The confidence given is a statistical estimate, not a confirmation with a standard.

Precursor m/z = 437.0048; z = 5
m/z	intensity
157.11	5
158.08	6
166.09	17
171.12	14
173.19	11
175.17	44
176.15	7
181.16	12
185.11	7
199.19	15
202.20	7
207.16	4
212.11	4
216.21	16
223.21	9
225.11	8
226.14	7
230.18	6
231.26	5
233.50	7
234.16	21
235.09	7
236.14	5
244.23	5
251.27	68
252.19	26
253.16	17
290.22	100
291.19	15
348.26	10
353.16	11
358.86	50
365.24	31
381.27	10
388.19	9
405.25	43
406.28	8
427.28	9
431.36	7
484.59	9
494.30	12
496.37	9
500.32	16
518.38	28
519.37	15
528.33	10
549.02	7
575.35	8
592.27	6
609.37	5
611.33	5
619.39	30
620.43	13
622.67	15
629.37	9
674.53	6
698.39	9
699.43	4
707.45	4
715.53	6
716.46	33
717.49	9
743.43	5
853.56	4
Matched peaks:
  175.17 y1
  223.21 a2
  251.27 b2
  290.22 y2
  348.26 b3-NH3
  358.86 y6²⁺
  365.24 b3
  388.19 y3-NH3
  405.25 y3
  406.28 y3 13C
  427.28 y7²⁺
  494.30 b4
  500.32 y4-H2O
  518.38 y4
  549.02 y9²⁺
  592.27 b5-NH3
  609.37 b5
  619.39 y5
  620.43 y5 13C
  622.67 y10²⁺
  698.39 y6-H2O
  716.46 y6
  717.49 y6 13C
  853.56 y7
Best hit: IHNEDNSQFKDHPTLN[+0.9840]DR
Conf.: secure
Mods: deamidation on N16 | Elemental formula: C91H137N29O34 | Monoisotopic mass: 2179.9883 Da | Error: -0.3 ppm | Matched intensity: 60% | Source protein: Serine/threonine-protein kinase tousled-like 2 (TLK2, Q86UE8) | Species: Homo sapiens | Precursor neutral mass: 2179.988 Da | Order not fixed by the main ion series: I1-H2, N6-Q8, K10-D11

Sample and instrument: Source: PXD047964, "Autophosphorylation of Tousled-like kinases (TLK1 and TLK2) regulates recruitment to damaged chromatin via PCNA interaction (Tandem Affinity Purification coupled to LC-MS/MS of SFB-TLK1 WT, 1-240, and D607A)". Sample species: Homo sapiens. The sample: strain: HEK293T; material: cells; treatment: tandem affinity purification with SFB-TLK1 bait; extract: streptavidin and S-protein affinity purified complexes. The protein sample was treated with trypsin for digestion. Spectrometer: Orbitrap Fusion Lumos. MS2 resolution: low (0.5 m/z tolerance).